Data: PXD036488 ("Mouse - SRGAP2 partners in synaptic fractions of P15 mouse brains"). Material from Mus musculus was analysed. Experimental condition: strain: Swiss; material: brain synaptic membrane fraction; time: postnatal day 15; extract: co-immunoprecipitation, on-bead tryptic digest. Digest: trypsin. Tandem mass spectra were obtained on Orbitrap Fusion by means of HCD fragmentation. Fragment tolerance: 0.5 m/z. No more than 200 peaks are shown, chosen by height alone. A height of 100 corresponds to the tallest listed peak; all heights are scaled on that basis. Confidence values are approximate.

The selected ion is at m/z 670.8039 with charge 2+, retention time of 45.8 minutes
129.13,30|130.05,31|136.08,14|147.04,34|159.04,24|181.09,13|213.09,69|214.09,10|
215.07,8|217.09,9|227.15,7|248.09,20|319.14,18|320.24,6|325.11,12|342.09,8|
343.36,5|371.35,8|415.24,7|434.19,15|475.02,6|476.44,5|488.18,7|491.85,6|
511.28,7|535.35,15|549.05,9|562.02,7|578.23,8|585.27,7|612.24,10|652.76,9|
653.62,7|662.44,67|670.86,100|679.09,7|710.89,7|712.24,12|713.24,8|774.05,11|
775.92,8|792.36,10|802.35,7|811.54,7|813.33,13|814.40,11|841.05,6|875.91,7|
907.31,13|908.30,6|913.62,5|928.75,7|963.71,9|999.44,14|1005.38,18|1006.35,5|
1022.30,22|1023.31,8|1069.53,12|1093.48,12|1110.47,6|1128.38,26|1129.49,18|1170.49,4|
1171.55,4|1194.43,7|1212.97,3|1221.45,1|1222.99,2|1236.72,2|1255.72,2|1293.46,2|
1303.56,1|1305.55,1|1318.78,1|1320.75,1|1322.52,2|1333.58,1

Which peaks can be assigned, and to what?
[(662.44, "y_6"), (147.04, "y_1"), (130.05, "y_1-NH3"), (129.13, "y_1-H2O"), (1022.30, "y_10"), (248.09, "y_2"), (319.14, "b_3"), (1005.38, "y_10-NH3"), (434.19, "b_4"), (907.31, "y_9"), (1093.48, "b_11"), (1023.31, "y_10 iso1"), (802.35, "y_8-H2O"), (679.09, "b_7"), (415.24, "y_4-NH3"), (1194.43, "b_12"), (908.30, "y_9 iso1"), (343.36, "y_3-H2O"), (1006.35, "y_10-NH3 iso1")]

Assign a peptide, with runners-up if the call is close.
1. QCSDSSATEALTK, 98%

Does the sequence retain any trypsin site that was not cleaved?
No missed cleavages.